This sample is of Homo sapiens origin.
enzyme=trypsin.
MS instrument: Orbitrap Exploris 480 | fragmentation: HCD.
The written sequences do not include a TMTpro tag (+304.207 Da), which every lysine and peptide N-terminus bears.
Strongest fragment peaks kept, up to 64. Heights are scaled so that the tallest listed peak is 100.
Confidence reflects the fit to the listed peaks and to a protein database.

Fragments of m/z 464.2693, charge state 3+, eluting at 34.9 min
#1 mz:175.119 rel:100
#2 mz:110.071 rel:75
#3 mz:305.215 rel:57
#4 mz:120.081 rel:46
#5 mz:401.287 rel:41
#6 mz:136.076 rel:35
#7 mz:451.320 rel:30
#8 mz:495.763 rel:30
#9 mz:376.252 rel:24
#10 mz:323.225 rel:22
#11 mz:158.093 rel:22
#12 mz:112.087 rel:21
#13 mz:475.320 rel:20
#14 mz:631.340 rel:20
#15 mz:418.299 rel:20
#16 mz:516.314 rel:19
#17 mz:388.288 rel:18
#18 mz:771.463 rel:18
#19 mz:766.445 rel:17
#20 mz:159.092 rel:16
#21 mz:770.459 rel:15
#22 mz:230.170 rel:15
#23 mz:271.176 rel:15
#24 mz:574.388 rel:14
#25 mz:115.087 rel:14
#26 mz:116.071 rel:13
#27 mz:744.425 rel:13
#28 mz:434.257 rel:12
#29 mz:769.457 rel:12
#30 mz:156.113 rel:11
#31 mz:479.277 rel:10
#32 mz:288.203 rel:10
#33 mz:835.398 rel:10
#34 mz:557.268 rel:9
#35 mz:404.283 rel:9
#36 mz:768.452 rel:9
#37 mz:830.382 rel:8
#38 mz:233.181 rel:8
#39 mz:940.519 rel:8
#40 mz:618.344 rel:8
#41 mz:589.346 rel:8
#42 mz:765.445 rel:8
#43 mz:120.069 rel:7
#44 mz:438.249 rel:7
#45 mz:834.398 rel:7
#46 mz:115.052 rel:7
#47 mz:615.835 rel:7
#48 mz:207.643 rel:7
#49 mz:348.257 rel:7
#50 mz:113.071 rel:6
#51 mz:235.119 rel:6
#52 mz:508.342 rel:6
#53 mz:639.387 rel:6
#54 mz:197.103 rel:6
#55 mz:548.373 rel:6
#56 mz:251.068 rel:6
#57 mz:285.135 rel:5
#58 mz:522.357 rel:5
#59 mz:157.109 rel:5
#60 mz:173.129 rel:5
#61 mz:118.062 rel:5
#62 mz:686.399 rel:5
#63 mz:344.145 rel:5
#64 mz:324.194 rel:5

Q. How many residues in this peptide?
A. 9 amino acid residues.

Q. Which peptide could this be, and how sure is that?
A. EGRIDDLLR - confident, 99%

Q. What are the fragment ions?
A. y1+ (175.119); y2+ (288.203); y3+ (401.287); y4+ (516.314); y5+ (631.340); y6+ (744.425); y8++ (479.277); b1+ (434.257); b3++ (324.194); b5++ (438.249); b6++ (495.763); y1-H2O+ (157.109); y1-NH3+ (158.093); y2-NH3+ (271.176); y8-NH3+ (940.519); internal-IDD (344.145); R-NH3 immonium (112.087); tag ion (305.215)

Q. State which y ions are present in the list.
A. y1, y2, y3, y4, y5, y6 and y8.

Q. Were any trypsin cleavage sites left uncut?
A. 1 altogether: after R3.